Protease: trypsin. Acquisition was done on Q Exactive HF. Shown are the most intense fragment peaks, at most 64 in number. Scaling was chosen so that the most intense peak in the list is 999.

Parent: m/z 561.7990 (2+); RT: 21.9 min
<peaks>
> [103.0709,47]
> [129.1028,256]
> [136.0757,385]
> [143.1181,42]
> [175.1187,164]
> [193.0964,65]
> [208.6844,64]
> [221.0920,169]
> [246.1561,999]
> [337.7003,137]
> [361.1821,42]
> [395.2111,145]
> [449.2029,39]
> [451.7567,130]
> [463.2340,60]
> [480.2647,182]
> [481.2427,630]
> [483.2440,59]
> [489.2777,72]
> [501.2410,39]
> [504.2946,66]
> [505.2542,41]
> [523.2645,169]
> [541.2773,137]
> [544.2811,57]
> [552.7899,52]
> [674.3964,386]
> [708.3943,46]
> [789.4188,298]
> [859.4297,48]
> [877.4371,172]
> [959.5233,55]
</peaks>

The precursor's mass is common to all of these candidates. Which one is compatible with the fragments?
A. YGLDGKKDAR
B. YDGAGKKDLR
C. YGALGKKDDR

Option A, YGLDGKKDAR. Matched b and y ions per candidate: 14 for A, 3 for B and 5 for C.

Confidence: 0.99
Peaks accounted for: 175.1187 (y(1)) | 246.1561 (y(2)) | 361.1821 (y(3)) | 489.2777 (y(4)) | 674.3964 (y(6)) | 337.7003 (y(6)++) | 789.4188 (y(7)) | 395.2111 (y(7)++) | 451.7567 (y(8)++) | 959.5233 (y(9)) | 480.2647 (y(9)++) | 221.0920 (b(2)) | 449.2029 (b(4)) | 877.4371 (b(8)) | 859.4297 (b(8)-H2O) | 193.0964 (a(2)) | 552.7899 (precursor-H2O++) | 136.0757 (immonium Y)